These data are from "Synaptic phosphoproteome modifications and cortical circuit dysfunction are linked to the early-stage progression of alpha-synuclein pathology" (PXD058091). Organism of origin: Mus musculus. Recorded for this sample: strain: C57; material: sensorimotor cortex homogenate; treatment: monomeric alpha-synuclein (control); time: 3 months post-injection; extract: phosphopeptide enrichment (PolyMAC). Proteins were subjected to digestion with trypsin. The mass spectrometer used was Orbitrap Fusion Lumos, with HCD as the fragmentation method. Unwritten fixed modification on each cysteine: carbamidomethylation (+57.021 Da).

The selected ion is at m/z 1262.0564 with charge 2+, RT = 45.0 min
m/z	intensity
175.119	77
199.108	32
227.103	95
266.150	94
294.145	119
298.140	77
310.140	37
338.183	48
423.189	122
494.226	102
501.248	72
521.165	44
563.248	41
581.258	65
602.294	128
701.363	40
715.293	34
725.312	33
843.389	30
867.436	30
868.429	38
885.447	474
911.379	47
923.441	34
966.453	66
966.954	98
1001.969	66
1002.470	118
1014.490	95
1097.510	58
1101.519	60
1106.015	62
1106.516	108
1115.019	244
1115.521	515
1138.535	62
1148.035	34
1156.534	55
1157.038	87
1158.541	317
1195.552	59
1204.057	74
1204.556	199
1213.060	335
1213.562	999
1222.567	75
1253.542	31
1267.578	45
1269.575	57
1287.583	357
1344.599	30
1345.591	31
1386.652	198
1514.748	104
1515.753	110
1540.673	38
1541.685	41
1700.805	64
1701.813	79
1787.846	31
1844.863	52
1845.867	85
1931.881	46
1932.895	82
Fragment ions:
- 175.119: y1
- 338.183: y2
- 501.248: y3
- 602.294: y4
- 701.363: y5
- 885.447: y7
- 1014.490: y8
- 1101.519: y9
- 1158.541: y10
- 1287.583: y11
- 1386.652: y12
- 1514.748: y13
- 1700.805: y15
- 1787.846: y16
- 1844.863: y17
- 1931.881: y18
- 966.453: y18^2
- 1001.969: y19^2
- 1115.019: y21^2
- 521.165: b4
- 867.436: y7-H2O
- 1269.575: y11-H2O
- 1106.015: y21-H2O^2
- 1106.516: y21-NH3^2
- 1156.534: y22-H3PO4^2
- 294.145: b3-H3PO4
- 423.189: b4-H3PO4
- 494.226: b5-H3PO4
- 581.258: b6-H3PO4
- 725.312: b8-H3PO4
- 911.379: b10-H3PO4
- 1138.535: b12-H3PO4
- 1267.578: b13-H3PO4
- 1540.673: b16-H3PO4
- 1213.060: parent-H3PO4^2
- 1253.542: parent-NH3^2
- 199.108: int PE-CO
- 227.103: int PE
- 298.140: int PEA
- 966.954: y18^2 iso1
- 1002.470: y19^2 iso1
- 1115.521: y21^2 iso1
- 1157.038: y22-H3PO4^2 iso1
- 1515.753: y13 iso1
- 1541.685: b16-H3PO4 iso1
- 1701.813: y15 iso1
- 1845.867: y17 iso1
- 1932.895: y18 iso1
Plausible peptides:
* (ac)-AT(ph)PEASGSGEKVEGSEPSVTYYR: 0.99
Precursor error: +5.2 ppm
Intensity explained: 74%
Bonds covered: 18 of 22